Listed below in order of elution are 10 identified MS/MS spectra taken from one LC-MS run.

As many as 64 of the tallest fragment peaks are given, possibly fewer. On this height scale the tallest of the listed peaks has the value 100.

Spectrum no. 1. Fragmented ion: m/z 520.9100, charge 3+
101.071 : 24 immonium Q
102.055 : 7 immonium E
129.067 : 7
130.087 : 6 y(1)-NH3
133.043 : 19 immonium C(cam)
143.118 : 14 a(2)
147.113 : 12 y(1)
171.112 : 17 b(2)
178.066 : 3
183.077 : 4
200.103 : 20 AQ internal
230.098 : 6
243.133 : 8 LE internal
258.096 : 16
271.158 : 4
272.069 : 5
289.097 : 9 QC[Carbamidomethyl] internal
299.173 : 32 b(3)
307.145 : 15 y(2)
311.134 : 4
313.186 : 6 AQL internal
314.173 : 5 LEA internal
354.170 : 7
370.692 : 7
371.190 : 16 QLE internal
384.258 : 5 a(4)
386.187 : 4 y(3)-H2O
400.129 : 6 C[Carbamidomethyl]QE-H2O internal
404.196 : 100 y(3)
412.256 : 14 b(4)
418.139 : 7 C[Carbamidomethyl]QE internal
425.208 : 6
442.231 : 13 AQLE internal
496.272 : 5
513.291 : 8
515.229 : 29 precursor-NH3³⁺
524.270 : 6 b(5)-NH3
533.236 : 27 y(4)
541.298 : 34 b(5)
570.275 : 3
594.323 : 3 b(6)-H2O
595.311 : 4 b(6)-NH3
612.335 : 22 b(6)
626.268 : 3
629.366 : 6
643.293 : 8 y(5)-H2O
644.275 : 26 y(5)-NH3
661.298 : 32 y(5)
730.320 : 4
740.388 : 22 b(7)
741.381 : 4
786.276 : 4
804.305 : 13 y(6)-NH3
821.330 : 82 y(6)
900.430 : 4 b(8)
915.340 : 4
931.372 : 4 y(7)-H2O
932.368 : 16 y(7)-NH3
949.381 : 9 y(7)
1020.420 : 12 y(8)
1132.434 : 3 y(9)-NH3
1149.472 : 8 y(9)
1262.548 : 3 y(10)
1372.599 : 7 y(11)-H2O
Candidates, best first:
1. VAQLEAQC[Carbamidomethyl]QEPC[Carbamidomethyl]K [very high]

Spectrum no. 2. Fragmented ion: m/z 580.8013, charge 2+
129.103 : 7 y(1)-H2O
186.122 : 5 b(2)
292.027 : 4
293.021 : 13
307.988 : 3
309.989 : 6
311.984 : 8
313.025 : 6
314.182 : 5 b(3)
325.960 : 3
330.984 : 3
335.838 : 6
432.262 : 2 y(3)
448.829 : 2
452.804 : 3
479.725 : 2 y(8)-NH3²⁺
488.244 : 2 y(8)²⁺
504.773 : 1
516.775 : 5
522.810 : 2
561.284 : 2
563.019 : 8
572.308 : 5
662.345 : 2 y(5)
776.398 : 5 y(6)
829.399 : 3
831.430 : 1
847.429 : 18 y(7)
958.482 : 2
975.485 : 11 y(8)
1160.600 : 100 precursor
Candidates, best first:
1. GKQANTEERK [very high]

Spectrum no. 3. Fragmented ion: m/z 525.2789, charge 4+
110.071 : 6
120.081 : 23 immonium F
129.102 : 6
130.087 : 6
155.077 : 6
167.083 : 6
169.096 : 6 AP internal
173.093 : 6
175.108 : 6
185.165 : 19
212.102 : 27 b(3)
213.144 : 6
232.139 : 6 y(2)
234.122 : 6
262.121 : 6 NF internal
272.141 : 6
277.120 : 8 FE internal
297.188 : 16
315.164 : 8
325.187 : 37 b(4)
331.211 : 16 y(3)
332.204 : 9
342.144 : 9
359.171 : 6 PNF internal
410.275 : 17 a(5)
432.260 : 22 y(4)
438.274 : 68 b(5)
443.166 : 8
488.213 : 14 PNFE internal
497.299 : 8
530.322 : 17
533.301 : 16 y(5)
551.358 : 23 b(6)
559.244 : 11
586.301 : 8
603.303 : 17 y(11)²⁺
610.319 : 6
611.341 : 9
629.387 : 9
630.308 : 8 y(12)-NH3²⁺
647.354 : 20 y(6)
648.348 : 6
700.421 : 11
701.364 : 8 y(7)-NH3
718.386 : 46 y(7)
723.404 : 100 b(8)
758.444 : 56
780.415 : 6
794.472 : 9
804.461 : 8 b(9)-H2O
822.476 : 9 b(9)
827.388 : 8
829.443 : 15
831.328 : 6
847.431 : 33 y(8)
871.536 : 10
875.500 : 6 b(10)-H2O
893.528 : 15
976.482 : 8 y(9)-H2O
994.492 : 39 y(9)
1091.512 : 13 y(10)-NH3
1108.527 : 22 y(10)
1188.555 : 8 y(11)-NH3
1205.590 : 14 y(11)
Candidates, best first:
1. PGGLLLGDVAPNFEANTTVGR [very high]

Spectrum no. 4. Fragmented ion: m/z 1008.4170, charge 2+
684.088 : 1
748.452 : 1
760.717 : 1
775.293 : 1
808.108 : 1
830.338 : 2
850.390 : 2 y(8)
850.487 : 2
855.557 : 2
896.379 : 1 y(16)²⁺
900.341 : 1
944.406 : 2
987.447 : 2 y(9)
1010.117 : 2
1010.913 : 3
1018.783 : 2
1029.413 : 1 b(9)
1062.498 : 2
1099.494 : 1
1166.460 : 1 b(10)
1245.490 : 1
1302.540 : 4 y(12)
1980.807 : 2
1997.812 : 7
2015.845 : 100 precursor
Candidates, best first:
1. HSSWSEGEEHGYSSGHSR [high]

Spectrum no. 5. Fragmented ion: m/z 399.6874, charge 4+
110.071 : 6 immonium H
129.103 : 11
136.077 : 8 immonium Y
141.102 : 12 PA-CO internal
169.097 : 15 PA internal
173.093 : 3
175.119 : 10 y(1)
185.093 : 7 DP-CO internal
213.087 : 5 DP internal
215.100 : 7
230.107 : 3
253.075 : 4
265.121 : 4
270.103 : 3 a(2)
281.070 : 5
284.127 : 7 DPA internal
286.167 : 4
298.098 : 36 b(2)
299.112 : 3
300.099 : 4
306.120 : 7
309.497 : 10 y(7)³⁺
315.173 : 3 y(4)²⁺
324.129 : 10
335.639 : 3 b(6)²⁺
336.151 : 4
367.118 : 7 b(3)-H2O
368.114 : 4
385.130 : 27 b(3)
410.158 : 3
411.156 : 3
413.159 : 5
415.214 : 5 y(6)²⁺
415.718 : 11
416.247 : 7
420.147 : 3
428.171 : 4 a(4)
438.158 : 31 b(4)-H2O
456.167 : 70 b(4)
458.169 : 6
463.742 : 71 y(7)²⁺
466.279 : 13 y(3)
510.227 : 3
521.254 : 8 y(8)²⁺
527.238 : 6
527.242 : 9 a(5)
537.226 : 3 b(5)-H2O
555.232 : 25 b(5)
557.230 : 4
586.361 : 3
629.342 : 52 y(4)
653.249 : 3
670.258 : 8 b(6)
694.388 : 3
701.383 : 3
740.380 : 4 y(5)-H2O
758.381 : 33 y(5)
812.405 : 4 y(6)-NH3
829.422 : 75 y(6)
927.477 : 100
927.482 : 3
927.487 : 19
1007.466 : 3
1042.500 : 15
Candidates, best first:
1. C[Carbamidomethyl]HSAVDPAEYYKR [very high]

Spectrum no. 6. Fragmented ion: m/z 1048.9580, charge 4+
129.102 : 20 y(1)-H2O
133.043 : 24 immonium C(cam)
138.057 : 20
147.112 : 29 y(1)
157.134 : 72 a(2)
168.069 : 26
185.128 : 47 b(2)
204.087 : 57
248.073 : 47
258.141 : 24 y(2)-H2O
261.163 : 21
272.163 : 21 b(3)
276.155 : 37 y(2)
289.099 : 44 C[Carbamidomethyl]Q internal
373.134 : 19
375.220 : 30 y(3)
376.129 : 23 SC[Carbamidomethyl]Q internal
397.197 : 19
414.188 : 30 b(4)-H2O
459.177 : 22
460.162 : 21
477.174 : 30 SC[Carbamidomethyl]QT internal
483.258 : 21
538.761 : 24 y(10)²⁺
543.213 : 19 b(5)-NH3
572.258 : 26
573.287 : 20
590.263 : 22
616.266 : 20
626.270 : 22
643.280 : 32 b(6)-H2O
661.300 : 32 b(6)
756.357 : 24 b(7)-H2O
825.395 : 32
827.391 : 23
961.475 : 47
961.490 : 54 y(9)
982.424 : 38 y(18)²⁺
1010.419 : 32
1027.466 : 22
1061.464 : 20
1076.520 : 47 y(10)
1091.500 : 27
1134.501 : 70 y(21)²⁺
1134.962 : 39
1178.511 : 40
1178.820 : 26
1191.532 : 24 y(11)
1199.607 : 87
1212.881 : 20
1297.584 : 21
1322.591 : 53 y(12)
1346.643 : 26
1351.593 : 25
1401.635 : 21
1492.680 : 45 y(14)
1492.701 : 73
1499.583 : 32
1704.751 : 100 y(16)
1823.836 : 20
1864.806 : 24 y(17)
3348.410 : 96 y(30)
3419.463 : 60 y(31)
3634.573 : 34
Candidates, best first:
1. ALSC[Carbamidomethyl]QTLAAGYYHTEC[Carbamidomethyl]VSGC[Carbamidomethyl]VC[Carbamidomethyl]PDGLMDDGRGGC[Carbamidomethyl]VVEK [high]

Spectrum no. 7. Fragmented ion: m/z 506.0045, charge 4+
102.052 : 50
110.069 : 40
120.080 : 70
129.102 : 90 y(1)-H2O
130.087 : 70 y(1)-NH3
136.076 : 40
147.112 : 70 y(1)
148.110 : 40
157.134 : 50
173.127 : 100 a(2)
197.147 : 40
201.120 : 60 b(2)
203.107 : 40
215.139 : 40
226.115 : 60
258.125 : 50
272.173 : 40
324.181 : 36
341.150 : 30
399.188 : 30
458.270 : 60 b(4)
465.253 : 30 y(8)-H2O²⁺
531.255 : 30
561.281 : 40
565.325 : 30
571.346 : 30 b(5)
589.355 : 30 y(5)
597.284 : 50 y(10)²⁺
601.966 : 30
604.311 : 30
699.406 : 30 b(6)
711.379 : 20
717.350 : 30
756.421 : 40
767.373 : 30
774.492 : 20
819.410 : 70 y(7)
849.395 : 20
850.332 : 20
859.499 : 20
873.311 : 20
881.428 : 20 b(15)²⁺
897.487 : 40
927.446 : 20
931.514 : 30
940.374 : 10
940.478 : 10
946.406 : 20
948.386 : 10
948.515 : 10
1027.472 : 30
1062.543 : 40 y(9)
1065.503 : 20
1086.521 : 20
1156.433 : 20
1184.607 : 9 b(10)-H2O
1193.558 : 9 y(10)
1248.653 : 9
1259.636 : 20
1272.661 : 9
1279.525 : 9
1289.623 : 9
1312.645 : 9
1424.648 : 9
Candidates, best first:
1. SLKELQEMDKDDESLIK [very high]

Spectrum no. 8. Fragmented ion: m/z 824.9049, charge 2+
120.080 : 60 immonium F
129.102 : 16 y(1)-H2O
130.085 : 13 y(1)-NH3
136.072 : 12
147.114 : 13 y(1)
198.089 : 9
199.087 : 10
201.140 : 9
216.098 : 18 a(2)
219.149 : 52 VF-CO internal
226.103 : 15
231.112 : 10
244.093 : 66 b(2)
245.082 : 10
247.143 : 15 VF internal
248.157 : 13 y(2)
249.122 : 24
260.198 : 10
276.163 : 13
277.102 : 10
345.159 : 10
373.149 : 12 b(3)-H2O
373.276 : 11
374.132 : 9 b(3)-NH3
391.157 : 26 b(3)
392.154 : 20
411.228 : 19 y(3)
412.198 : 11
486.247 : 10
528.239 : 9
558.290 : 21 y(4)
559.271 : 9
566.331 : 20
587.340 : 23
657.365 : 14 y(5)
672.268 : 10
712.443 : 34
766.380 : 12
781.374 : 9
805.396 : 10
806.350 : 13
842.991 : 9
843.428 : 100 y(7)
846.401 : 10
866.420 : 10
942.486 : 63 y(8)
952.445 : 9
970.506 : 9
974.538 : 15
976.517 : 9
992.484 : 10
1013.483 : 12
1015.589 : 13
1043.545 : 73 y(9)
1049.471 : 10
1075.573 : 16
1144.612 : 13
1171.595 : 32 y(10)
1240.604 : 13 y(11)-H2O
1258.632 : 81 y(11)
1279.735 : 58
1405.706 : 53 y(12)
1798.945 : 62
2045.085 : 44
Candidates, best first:
1. NEFSQTVGEVFYTK [high]

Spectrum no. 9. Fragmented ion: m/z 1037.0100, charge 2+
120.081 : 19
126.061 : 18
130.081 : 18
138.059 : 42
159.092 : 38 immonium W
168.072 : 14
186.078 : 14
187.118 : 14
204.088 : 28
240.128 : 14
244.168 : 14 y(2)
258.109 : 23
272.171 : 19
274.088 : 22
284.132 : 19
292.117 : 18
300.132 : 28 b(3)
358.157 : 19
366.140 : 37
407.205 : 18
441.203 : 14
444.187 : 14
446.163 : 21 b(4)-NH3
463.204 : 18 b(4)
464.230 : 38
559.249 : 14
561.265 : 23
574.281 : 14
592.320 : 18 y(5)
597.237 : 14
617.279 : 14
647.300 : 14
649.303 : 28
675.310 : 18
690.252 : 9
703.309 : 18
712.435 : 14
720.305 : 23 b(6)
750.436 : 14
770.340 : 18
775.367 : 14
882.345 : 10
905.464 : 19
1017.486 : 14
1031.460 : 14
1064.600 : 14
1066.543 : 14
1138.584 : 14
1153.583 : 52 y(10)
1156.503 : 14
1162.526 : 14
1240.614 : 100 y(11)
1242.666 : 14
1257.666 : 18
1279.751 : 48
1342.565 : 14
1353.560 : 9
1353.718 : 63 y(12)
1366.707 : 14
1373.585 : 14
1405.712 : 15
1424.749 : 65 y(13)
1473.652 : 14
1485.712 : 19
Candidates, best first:
1. GNQYWALSGYDILQGYPK [high]

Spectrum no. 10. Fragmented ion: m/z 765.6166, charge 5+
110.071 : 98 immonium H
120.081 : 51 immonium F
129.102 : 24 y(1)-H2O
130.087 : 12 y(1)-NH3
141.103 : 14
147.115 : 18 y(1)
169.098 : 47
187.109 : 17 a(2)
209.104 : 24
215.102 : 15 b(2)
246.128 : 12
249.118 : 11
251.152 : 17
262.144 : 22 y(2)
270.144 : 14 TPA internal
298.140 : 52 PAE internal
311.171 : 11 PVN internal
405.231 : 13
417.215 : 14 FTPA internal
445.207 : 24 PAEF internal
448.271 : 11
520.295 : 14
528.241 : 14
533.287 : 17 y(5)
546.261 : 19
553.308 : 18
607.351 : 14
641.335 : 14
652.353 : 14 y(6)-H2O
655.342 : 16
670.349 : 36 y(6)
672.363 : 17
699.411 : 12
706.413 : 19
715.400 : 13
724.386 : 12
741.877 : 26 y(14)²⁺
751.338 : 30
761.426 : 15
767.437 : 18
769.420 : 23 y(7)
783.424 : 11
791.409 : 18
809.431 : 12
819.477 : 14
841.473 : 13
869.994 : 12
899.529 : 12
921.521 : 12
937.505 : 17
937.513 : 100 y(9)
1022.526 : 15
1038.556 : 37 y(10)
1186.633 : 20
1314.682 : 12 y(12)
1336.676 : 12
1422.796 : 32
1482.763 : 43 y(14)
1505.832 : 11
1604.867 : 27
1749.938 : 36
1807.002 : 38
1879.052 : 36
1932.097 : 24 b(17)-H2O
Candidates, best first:
1. VDPVNFKLLSHC[Carbamidomethyl]LLVTLAAHLPAEFTPAVHASLDK [high]

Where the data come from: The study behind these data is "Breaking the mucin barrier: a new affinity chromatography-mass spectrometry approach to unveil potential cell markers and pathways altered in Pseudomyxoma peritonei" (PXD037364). Species listed for the study: Homo sapiens and Trypanosoma cruzi cruzi. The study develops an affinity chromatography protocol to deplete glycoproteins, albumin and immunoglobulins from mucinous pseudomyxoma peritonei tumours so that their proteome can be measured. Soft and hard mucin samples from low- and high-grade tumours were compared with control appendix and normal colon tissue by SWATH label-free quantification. The proteins underwent trypsin digestion. Acquisition instrument: TripleTOF 6600.